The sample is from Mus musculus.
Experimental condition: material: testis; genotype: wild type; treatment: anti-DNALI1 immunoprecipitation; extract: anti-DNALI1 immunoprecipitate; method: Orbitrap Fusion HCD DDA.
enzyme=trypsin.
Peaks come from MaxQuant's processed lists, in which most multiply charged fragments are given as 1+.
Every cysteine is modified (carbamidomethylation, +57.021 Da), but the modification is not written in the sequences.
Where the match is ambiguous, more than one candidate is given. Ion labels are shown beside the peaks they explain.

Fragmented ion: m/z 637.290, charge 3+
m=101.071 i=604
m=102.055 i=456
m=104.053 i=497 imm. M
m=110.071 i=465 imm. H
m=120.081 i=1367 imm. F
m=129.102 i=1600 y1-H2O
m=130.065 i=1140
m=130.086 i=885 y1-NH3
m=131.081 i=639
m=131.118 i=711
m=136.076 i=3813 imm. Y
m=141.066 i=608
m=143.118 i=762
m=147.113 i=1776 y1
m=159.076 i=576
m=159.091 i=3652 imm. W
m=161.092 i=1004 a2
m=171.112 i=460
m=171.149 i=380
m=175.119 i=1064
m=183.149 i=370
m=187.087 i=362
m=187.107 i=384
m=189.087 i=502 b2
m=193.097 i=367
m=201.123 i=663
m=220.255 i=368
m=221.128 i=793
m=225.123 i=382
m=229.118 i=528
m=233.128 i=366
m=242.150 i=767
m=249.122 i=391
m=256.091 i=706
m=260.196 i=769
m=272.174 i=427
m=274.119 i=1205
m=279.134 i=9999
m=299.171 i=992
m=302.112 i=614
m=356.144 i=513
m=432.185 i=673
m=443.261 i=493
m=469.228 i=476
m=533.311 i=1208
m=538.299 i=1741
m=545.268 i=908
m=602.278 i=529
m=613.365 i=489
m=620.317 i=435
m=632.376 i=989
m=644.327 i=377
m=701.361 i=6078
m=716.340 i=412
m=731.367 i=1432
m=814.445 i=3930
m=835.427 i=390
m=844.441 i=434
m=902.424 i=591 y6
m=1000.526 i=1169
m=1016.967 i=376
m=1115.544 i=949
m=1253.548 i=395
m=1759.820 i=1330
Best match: TSGYTFTSYWM(ox)HWVK [0.60]